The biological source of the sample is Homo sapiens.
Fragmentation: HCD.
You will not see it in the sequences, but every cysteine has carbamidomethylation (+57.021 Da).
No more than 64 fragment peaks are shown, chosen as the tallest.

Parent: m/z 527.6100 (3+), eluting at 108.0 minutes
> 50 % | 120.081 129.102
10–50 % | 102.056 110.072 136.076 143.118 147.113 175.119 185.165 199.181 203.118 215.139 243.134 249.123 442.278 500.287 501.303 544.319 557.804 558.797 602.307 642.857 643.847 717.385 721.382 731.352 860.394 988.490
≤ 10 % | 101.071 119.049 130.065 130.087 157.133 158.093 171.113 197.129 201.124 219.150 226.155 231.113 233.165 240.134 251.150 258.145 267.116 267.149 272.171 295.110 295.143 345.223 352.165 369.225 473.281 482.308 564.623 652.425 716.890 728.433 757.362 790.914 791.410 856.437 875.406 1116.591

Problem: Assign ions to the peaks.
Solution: 175.119 is y1 +R | 345.223 is y3 +AV | 442.278 is y4 +P | 602.307 is y5 +C | 731.352 is y6 +E | 860.394 is y7 +E | 988.490 is y8 +K | 1116.591 is y9 +K | 558.797 is y9++ | 643.847 is y11++ +GL | 717.385 is y12++ +F | 295.143 is b2 +FF | 352.165 is b3 +G | 158.093 is y1-NH3 | 267.149 is a2 | 790.914 is prec++ | 102.056 is imm. E | 120.081 is imm. F | 791.410 is prec++ isotope

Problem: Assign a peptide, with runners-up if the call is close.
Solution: FFGLKKEECPAVR (prob. 90%)